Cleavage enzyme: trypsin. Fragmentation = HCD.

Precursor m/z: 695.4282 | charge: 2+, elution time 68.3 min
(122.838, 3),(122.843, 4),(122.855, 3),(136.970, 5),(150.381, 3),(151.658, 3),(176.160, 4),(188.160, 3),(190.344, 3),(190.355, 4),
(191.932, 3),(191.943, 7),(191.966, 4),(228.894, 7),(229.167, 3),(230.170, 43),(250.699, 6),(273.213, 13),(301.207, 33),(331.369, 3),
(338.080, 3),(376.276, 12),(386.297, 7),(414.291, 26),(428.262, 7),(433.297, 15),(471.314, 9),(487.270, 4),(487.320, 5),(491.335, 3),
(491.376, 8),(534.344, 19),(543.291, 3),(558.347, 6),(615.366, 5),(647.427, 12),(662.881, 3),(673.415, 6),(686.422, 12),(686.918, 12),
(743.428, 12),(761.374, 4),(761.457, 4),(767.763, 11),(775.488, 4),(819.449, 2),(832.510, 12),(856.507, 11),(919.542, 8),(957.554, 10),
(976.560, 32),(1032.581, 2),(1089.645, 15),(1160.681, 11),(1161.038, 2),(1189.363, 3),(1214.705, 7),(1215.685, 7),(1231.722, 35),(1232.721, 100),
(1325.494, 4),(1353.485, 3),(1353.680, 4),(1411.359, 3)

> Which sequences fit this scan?
[TMT6plex]-AIGSGQLTGK[TMT6plex], probability 99%

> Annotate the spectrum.
376.276 (y(1)) | 433.297 (y(2)) | 534.344 (y(3)) | 647.427 (y(4)) | 775.488 (y(5)) | 832.510 (y(6)) | 919.542 (y(7)) | 976.560 (y(8)) | 1089.645 (y(9)) | 301.207 (b(1)) | 414.291 (b(2)) | 471.314 (b(3)) | 558.347 (b(4)) | 615.366 (b(5)) | 743.428 (b(6)) | 856.507 (b(7)) | 957.554 (b(8)) | 273.213 (a(1)) | 386.297 (a(2)) | 686.422 (precursor-H2O++) | 686.918 (precursor-NH3++) | 230.170 (cleaved tag)